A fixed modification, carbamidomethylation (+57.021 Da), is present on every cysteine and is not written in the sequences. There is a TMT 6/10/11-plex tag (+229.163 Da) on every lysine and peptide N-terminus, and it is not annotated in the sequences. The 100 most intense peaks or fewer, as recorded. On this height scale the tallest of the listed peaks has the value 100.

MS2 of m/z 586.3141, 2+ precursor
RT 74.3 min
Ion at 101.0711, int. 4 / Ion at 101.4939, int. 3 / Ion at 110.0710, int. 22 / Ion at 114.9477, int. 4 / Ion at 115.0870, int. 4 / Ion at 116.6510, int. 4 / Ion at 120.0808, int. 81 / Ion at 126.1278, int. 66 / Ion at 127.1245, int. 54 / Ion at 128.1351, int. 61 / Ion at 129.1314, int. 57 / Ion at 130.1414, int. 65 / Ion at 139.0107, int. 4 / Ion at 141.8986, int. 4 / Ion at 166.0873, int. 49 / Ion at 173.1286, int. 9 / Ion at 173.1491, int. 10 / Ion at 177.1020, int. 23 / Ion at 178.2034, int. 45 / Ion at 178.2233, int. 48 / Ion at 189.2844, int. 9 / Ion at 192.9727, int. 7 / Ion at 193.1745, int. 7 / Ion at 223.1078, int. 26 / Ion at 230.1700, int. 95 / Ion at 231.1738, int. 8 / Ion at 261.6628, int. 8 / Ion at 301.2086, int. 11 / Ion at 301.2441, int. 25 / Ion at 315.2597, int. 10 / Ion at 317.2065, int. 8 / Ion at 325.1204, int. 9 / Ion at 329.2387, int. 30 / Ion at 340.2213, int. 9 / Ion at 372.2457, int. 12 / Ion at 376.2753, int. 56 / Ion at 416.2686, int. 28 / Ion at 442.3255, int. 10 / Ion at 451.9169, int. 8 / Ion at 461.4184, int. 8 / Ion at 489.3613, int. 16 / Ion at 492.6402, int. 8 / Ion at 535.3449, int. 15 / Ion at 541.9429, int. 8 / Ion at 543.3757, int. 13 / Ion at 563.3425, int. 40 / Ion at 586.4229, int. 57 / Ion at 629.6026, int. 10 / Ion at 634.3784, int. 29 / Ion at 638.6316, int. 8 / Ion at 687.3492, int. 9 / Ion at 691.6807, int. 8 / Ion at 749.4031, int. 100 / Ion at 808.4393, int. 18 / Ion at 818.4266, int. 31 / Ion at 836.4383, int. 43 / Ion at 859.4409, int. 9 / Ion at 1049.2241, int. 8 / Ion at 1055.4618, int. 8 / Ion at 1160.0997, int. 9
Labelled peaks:
y_1+: 166.0873
y_2+: 223.1078
b_1+: 329.2387
b_2+: 416.2686
b_3+: 563.3425
b_4+: 634.3784
b_5+: 749.4031
b_6+: 836.4383
b_6-H2O+: 818.4266
a_1+: 301.2441
a_3+: 535.3449
a_6+: 808.4393
imm. F: 120.0808
intact tag: 230.1700
reporter ion: 126.1278
reporter ion: 127.1245
reporter ion: 128.1351
reporter ion: 129.1314
reporter ion: 130.1414
intact tag M+1: 231.1738
Candidates:
1. VSFADSLGF, 99%
Mods: only the fixed ones | Molecular formula: C52[13C]4H83N10[15N]O16 | Theoretical neutral mass: 1170.6124 Da | Precursor mass error: +1.1 ppm | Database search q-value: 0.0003 | Organism: Mus musculus | Measured neutral mass: 1170.614 Da | Order not fixed by the main ion series: none

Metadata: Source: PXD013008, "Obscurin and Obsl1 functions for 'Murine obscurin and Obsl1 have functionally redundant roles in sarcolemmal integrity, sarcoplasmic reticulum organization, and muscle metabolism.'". The material is from Mus musculus. Proteolysis was carried out with trypsin. Acquired on LTQ Orbitrap Elite with HCD.